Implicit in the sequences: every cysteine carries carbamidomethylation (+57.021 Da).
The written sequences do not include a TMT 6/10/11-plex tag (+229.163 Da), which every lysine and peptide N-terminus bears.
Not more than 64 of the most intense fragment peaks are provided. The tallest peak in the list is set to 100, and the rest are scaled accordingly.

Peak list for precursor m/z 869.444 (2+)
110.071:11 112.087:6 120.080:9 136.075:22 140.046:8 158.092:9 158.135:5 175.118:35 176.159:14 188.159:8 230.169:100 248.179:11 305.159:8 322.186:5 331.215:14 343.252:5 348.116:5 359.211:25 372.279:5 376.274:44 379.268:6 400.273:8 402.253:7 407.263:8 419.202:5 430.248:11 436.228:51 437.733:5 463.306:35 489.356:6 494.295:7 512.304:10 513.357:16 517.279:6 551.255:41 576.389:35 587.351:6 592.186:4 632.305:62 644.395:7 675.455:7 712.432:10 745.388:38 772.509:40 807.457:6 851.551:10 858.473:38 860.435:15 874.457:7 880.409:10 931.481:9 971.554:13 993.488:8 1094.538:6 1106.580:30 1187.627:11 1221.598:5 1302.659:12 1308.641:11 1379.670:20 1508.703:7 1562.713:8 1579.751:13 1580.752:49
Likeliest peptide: EASDIILTDDNFR
Reliability: firm
Modified residues: only the fixed ones | Share of listed intensity explained: 56% | Protein match: Cation-transporting P-type ATPase N-terminal domain-containing protein (NEMVEDRAFT_v1g166011, A7S3I0) | Organism: Nematostella vectensis | Stretches of unproven order: T8-D9
Ion assignments:
110.071 11 ?
112.087 6 imm R-17
120.080 9 imm F
136.075 22 ?
140.046 8 ?
158.092 9 y1-17
158.135 5 ?
175.118 35 y1
176.159 14 ?
188.159 8 ?
230.169 100 tag ion
248.179 11 ?
305.159 8 y2-17
322.186 5 y2
331.215 14 a1
343.252 5 ?
348.116 5 ?
359.211 25 b1
372.279 5 ?
376.274 44 ?
379.268 6 ?
400.273 8 ?
402.253 7 a2
407.263 8 ?
419.202 5 y3-17
430.248 11 b2
436.228 51 y3
437.733 5 ?
463.306 35 ?
489.356 6 ?
494.295 7 ?
512.304 10 ?
513.357 16 ?
517.279 6 b3
551.255 41 y4
576.389 35 ?
587.351 6 ?
592.186 4 ?
632.305 62 b4
644.395 7 ?
675.455 7 ?
712.432 10 ?
745.388 38 b5
772.509 40 ?
807.457 6 ?
851.551 10 ?
858.473 38 b6
860.435 15 precursor-18^2+
874.457 7 ?
880.409 10 y7
931.481 9 ?
971.554 13 b7
993.488 8 y8
1094.538 6 ?
1106.580 30 y9
1187.627 11 b9
1221.598 5 y10
1302.659 12 b10
1308.641 11 y11
1379.670 20 y12
1508.703 7 ?
1562.713 8 ?
1579.751 13 ?
1580.752 49 ?

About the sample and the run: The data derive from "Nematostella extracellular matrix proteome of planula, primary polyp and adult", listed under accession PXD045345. Species: Nematostella vectensis. Sample details: material: decellularized mesoglea (extracellular matrix). For digestion, trypsin was used. Source instrument: Q Exactive.